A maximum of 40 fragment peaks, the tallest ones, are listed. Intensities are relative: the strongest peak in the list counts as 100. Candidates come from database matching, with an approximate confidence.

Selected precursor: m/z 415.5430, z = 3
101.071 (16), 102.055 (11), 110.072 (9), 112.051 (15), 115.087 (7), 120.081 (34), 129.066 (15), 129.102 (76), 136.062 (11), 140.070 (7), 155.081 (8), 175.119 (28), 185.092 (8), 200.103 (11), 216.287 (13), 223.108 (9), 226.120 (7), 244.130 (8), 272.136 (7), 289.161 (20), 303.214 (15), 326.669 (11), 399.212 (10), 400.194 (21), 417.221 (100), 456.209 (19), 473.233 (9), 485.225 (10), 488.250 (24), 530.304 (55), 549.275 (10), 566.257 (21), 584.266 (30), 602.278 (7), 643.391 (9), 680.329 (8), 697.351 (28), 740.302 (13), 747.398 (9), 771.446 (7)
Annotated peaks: imm(E) at 102.055, imm(F) at 120.081, y1+ at 175.119, y7++ at 485.225, y8++ at 549.275, y5+ at 740.302
Likeliest peptide: FKTKFEEC[+57.0215]R [90%]
PTMs: carbamidomethylation on C8 | Monoisotopic mass: 1243.6019 Da | Share of listed intensity explained: 14% | Backbone bonds with an ion: 4 of 8 | Taxon: Mus musculus | Observed mass: 1243.607 Da

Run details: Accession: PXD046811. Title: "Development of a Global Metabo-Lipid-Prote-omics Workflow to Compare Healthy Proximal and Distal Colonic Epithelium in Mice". The biological material was derived from Mus musculus. Proximal and distal colonic epithelium of healthy wild-type mice were compared using a combined metabolomics, lipidomics and proteomics workflow. Each colon region was sampled from four mice in three biopsies each. The proteomics data are label-free. Recorded for this sample: genotype: wild type; health: healthy. Peptides were produced with trypsin as the protease. Instrument used: Q Exactive HF-X. Fragmentation used: HCD.